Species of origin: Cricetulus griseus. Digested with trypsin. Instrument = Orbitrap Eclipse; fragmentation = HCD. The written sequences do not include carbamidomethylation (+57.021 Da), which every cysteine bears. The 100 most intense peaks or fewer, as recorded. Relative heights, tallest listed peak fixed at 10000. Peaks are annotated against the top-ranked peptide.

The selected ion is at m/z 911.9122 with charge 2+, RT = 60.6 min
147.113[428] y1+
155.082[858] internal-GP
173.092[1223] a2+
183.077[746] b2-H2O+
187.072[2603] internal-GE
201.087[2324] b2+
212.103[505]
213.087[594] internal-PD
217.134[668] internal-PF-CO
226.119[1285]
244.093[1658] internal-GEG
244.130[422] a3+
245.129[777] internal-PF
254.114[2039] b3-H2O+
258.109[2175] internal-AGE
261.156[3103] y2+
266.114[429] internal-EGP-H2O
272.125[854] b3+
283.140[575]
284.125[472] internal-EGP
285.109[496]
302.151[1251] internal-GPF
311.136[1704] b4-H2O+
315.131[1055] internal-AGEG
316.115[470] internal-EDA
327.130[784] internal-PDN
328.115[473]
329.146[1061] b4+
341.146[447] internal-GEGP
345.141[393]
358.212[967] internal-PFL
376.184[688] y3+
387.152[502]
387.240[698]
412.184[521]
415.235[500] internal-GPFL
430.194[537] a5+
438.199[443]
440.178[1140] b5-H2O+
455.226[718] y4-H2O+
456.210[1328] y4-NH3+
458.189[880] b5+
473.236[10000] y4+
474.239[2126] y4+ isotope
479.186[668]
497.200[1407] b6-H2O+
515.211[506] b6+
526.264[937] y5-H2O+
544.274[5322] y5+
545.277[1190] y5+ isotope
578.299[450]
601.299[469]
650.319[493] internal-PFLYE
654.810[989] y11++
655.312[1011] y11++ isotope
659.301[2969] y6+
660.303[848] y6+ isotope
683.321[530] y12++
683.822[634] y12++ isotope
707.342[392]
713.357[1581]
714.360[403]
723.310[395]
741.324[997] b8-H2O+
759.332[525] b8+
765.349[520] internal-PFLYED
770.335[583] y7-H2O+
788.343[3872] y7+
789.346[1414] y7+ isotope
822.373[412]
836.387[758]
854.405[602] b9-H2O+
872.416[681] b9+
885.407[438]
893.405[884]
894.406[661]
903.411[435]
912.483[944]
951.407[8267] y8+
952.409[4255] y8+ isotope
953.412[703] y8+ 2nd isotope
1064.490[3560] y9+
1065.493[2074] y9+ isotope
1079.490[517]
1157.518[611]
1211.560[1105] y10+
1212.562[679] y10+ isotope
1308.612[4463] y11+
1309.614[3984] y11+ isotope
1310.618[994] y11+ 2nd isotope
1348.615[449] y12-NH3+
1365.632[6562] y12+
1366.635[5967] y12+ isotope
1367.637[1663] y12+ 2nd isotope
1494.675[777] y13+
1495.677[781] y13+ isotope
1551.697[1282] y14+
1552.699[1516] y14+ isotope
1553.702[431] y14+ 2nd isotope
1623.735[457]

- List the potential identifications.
  EAAGEGPFLYEDAPDNK, probability 0.99

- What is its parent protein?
  DNA repair nuclease/redox regulator APEX1 (APE, Q9Z2J2), residues 35 to 51.

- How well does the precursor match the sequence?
  Against the calculated m/z of 911.9101, the error is +2.3 ppm.